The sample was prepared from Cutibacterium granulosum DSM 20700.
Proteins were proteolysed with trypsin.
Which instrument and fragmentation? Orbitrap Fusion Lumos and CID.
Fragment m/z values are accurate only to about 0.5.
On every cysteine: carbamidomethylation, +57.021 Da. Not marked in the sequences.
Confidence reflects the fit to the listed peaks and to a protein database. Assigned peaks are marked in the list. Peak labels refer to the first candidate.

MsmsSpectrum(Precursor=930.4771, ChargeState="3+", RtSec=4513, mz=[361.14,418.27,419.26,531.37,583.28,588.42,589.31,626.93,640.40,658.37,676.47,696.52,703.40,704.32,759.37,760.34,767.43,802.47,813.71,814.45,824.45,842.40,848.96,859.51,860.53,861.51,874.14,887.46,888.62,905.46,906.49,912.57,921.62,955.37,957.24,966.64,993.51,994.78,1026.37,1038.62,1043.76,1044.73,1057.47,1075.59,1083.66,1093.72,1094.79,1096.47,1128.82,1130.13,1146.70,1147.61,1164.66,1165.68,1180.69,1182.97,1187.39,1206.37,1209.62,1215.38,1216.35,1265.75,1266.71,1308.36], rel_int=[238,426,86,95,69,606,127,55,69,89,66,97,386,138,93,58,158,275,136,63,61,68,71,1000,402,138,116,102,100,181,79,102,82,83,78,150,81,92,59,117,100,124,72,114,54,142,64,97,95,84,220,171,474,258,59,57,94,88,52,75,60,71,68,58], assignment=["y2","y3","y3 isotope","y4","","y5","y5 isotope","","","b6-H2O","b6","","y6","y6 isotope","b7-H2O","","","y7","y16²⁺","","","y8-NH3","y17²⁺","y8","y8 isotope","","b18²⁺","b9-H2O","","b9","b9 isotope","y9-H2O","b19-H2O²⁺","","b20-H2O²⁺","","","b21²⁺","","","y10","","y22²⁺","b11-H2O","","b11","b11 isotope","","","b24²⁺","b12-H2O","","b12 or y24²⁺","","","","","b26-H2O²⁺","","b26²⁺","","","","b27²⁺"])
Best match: FTVNTLTGASTAPELDGALAGVDGIGWR, 90%
PTMs: none
Calculated mass: 2788.4032 Da
Mass error: +2.3 ppm
Cleavages seen: 13 of 27
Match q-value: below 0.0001